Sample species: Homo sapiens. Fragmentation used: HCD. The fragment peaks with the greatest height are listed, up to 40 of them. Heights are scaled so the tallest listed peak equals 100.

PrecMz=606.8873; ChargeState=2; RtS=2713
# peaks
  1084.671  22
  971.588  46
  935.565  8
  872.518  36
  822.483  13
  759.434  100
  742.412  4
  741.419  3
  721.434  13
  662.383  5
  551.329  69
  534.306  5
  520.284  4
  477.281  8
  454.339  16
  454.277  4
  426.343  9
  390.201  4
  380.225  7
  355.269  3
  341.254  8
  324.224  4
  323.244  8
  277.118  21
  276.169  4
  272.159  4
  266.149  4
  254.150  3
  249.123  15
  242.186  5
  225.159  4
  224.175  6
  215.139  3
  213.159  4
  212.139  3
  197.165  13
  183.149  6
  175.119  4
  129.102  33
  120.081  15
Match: KLVLPSLISSR (near certain)
Modifications: none
Molecular formula: C55H101N15O15
Matched intensity: 53%
Cleavages seen: 6 of 10
Protein match: Methanethiol oxidase (SELENBP1, Q13228)
Location: 93-103
Neutral mass: 1211.760 Da
Order not shown by the fragments: S6-S10
Ions assigned: 175.12 -> y1 | 213.16 -> int(LV) | 224.18 -> b2-H2O | 225.16 -> b2-NH3 | 242.19 -> b2 | 323.24 -> b3-H2O | 324.22 -> b3-NH3 | 341.25 -> b3 | 380.23 -> y7++ | 426.34 -> a4 | 454.34 -> b4 | 662.38 -> y6 | 741.42 -> y7-H2O | 742.41 -> y7-NH3 | 759.43 -> y7 | 872.52 -> y8 | 971.59 -> y9 | 1084.67 -> y10